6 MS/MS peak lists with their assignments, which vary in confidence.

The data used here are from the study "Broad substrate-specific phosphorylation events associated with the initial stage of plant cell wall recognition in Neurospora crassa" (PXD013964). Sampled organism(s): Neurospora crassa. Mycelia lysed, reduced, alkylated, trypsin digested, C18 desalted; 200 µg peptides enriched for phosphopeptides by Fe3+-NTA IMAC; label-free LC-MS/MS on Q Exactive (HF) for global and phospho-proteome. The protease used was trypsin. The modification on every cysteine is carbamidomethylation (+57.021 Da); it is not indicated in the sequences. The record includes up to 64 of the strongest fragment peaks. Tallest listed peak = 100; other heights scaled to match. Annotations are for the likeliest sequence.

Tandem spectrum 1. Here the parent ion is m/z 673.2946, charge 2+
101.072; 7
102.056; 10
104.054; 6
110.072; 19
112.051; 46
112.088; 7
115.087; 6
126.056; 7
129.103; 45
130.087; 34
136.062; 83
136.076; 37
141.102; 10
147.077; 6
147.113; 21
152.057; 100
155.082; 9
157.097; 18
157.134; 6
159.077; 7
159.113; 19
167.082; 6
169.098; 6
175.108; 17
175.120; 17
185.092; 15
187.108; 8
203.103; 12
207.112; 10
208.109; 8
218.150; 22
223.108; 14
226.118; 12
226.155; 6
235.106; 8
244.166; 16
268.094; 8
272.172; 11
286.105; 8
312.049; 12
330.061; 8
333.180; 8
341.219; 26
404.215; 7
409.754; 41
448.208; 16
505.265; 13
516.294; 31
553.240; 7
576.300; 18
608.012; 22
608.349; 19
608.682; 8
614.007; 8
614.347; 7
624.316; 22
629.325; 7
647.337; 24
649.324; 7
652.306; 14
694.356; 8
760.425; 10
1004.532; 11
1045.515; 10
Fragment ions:
147.113 y1+ +K
218.150 y2+ +A
333.180 y3+ +D
404.215 y4+ +A
505.265 y5+ +T
576.300 y6+ +A
647.337 y7+ +A
760.425 y8+ +L
203.103 b2+ +TT
129.103 y1-H2O+
130.087 y1-NH3+
629.325 y7-H2O+
1045.515 y11-H3PO4+
185.092 b2-H2O+
175.108 a2+
624.316 prec-H3PO4++
Match: TTDS(+79.97)TLAATADAK - 0.55; or TTDST(+79.97)LAATADAK - 0.40
Taxon: Neurospora crassa

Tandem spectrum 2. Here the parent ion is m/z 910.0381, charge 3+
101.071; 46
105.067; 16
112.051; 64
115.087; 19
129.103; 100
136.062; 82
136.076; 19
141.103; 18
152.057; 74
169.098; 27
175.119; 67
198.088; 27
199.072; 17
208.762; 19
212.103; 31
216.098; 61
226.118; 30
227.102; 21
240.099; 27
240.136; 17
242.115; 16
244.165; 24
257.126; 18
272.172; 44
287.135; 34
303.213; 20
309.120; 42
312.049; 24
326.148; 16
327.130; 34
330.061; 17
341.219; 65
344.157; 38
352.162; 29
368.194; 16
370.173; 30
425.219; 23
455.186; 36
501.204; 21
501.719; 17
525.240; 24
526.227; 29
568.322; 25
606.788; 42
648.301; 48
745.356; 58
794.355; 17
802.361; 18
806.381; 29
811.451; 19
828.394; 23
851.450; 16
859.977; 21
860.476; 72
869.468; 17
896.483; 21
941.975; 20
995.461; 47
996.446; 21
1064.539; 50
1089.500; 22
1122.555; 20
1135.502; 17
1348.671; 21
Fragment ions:
175.119 y1+ +R
216.098 b2+ +QS
344.157 b3+ +Q
287.135 y2-NH3+
501.719 y9-H3PO4++
606.788 y11-H3PO4++
794.355 y14-H3PO4++
198.088 b2-H2O+
199.072 b2-NH3+
326.148 b3-H2O+
327.130 b3-NH3+
455.186 b4-NH3+
525.240 b5-H2O+
526.227 b5-NH3+
101.071 a1+
226.118 internal APG
242.115 internal PGS
370.173 internal PGSGA
Match: QSQQAPGSGAMPPT(+79.97)PIGS(+79.97)EDGDRER - 0.85; or QSQQAPGS(+79.97)GAMPPTPIGS(+79.97)EDGDRER - 0.05
Modified residues: phosphorylation on T14 and phosphorylation on S18
Taxon: Neurospora crassa
Residues whose order the peaks leave open: Q1-S2, Q4-E24

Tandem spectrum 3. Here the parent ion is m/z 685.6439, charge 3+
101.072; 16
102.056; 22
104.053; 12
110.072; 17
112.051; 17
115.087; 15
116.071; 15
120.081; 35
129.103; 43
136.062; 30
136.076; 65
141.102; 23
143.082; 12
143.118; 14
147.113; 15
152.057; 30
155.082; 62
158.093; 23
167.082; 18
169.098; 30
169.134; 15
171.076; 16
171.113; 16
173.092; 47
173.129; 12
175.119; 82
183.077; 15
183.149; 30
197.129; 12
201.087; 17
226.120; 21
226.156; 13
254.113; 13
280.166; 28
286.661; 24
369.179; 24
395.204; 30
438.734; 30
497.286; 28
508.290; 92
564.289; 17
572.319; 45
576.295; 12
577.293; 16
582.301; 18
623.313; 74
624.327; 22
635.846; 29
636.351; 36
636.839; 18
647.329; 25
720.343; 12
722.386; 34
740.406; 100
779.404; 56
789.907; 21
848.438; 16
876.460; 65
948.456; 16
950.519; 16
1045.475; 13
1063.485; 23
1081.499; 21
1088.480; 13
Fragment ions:
175.119 y1+ +R
395.204 y3+ +GY
508.290 y4+ +I
623.313 y5+ +D
722.386 y6+ +V
779.404 y7+ +G
876.460 y8+ +P
438.734 y8++
201.087 b2+ +EA
582.301 b6+
158.093 y1-NH3+
183.077 b2-H2O+
254.113 b3-H2O+
564.289 b6-H2O+
1081.499 b11-H3PO4+
102.056 a1+
173.092 a2+
115.087 internal AA-CO
143.082 internal AA
143.118 internal IG-CO
155.082 internal GP
171.113 internal IG
226.120 internal AGP
369.179 internal DPGV
136.076 imm(Y)
Match: EAAGPRSS(+79.97)LDDPGVDIGYR - 0.65; or EAAGPRS(+79.97)SLDDPGVDIGYR - 0.35

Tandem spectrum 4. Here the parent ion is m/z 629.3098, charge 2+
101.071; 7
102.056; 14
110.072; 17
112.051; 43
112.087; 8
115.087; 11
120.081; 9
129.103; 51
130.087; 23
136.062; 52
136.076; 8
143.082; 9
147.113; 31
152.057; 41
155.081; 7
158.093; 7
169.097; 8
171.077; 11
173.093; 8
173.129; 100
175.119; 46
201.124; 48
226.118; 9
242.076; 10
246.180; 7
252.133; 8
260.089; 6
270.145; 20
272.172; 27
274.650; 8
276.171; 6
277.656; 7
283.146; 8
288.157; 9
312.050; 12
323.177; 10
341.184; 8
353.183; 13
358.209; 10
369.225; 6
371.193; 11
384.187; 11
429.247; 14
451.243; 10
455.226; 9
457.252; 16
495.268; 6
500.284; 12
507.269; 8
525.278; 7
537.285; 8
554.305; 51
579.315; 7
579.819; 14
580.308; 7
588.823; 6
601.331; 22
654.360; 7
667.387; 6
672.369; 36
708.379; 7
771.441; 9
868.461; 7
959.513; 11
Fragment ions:
147.113 y1+ +K
201.124 b2+ +SL
288.157 b3+ +S
129.103 y1-H2O+
130.087 y1-NH3+
358.209 y4-H3PO4+
429.247 y5-H3PO4+
500.284 y6-H3PO4+
601.331 y7-H3PO4+
672.369 y8-H3PO4+
771.441 y9-H3PO4+
959.513 y11-H3PO4+
270.145 b3-H2O+
371.193 b4-H2O+
173.129 a2+
580.308 prec-H3PO4++
Match: SLSTVATAAS(+79.97)AAK - 0.98
Modified residues: phosphorylation on S10
Taxon: Neurospora crassa
Residues whose order the peaks leave open: S1-L2, T4-A12

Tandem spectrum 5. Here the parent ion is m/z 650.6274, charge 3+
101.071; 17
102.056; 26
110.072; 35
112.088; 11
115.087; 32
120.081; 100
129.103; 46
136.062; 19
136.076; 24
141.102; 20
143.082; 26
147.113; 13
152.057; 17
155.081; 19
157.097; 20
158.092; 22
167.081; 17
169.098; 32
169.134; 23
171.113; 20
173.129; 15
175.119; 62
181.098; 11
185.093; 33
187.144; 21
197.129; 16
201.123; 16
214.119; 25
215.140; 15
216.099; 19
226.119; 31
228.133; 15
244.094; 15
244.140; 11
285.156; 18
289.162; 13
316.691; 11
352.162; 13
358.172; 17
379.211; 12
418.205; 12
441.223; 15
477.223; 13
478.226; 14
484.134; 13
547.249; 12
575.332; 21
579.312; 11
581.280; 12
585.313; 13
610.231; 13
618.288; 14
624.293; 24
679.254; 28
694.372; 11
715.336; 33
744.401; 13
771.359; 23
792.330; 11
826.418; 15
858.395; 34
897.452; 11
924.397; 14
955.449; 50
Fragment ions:
175.119 y1+ +R
477.223 y4+ +NMG
624.293 y5+ +F
771.359 y6+ +F
858.395 y7+ +S
955.449 y8+ +P
478.226 y8++
244.140 b2+ +RS
610.231 b5+ +S(+79.97)QA
924.397 b8+ +SLN
158.092 y1-NH3+
441.223 b4-H3PO4+
679.254 b6-H2O+
826.418 b8-H3PO4+
897.452 b9-H3PO4+
101.071 imm(Q)
112.088 imm(R-NH3)
120.081 imm(F)
Match: RSS(+79.97)QASLNAPSFFNMGR - 0.90; or RS(+79.97)SQASLNAPSFFNMGR - 0.05
Modified residues: phosphorylation on S3
Taxon: Neurospora crassa
Residues whose order the peaks leave open: R1-S2, S3-A5, S6-N8, N14-G16

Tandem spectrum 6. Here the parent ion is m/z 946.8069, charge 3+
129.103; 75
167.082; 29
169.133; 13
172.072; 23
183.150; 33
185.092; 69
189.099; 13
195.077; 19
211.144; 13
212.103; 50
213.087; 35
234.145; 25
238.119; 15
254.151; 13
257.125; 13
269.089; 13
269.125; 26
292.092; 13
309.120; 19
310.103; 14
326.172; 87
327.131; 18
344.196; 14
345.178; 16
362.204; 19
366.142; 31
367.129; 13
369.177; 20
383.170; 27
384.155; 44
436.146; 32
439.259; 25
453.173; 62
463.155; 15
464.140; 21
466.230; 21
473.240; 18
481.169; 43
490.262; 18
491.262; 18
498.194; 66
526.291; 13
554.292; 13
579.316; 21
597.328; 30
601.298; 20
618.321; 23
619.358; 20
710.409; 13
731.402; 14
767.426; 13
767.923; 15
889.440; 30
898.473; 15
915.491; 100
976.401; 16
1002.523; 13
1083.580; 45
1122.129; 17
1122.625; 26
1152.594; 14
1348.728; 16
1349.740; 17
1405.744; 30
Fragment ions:
234.145 y2+ +SK
362.204 y3+ +Q
490.262 y4+ +Q
618.321 y5+ +Q
731.402 y6+ +I
915.491 y8+ +PS
1083.580 y10+ +PA
213.087 b2+ +DP
327.131 b3+ +N
384.155 b4+ +G
498.194 b5+ +N
129.103 y1-H2O+
344.196 y3-H2O+
345.178 y3-NH3+
473.240 y4-NH3+
601.298 y5-NH3+
1152.594 y11-H3PO4+
1348.728 y13-H3PO4+
1405.744 y14-H3PO4+
767.426 y15-H3PO4++
1122.129 y22-H3PO4++
195.077 b2-H2O+
309.120 b3-H2O+
310.103 b3-NH3+
366.142 b4-H2O+
367.129 b4-NH3+
481.169 b5-NH3+
185.092 a2+
172.072 internal NG
183.150 internal PL-CO
211.144 internal PL
212.103 internal PN
254.151 internal GPV
257.125 internal QQ
269.125 internal PNG
326.172 internal PLD
383.170 internal PNGN
439.259 internal PLDL
526.291 internal PLDLS
554.292 internal PSIQQ
597.328 internal PLDLSA
767.923 y15-H3PO4++ iso1
1122.625 y22-H3PO4++ iso1
1349.740 y13-H3PO4+ iso1
Match: DPNGNPLDLSAIKGPVS(+79.97)PAPSIQQQSK - 0.99
Modified residues: phosphorylation on S17
Taxon: Neurospora crassa
Residues whose order the peaks leave open: D1-P2, P6-S17, P18-A19, P20-S21, S26-K27